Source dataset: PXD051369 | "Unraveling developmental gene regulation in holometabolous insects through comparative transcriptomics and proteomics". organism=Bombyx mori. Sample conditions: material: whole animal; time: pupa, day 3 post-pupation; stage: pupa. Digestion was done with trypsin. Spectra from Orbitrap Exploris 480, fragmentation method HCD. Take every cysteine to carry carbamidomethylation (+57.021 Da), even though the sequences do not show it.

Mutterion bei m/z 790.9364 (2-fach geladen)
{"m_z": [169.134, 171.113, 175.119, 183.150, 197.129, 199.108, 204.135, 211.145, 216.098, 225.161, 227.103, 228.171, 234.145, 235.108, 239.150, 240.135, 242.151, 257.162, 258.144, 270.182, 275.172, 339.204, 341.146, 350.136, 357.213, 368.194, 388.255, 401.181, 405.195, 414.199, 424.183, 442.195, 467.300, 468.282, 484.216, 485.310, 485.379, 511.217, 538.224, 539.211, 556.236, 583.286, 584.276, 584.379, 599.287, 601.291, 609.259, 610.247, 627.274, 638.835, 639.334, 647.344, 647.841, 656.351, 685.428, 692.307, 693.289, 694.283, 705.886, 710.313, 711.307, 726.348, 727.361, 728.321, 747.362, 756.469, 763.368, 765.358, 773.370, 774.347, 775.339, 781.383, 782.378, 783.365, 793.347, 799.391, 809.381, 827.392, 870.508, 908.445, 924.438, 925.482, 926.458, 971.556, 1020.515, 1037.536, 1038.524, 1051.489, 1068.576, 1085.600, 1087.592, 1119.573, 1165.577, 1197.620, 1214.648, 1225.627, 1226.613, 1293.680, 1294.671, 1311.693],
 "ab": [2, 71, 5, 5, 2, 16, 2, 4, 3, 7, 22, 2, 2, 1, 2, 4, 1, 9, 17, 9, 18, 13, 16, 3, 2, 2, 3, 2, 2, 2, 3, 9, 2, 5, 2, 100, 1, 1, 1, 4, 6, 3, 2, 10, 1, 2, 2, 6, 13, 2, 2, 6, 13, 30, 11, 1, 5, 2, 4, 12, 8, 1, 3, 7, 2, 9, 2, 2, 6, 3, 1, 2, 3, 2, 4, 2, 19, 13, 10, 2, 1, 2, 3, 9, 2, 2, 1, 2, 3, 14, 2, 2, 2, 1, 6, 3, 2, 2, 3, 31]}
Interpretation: AVVPENTNATVPIQK (0.99)
Modifications: none
Theoretical neutral mass: 1579.8570 Da
Precursor mass error: +0.8 ppm
Share of listed intensity explained: 72%
Backbone bonds with an ion: 12 of 14
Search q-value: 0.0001
Protein's organism: Bombyx mori
Order taken from the database: A1-V2, Q14-K15
Interpreted peaks:
  169.134 VP-CO internal
  171.113 b2
  183.150 PI-CO internal
  197.129 VP internal
  199.108 PE-CO internal
  211.145 PI internal
  216.098 NT internal
  227.103 PE internal
  242.151 IQ internal
  257.162 y2-H2O
  258.144 y2-NH3
  270.182 b3
  275.172 y2
  339.204 PIQ internal
  341.146 PEN internal
  388.255 y3
  401.181 NTNA internal
  442.195 PENT internal
  467.300 y4-H2O
  468.282 y4-NH3
  485.310 y4
  556.236 PENTN internal
  584.379 y5
  627.274 PENTNA internal
  647.344 y12-H2O^2
  647.841 y12-NH3^2
  656.351 y12^2
  685.428 y6
  705.886 y13^2
  756.469 y7
  870.508 y8
  971.556 y9
  1068.576 y10-NH3
  1085.600 y10
  1197.620 y11-NH3
  1214.648 y11
  1293.680 y12-H2O
  1294.671 y12-NH3
  1311.693 y12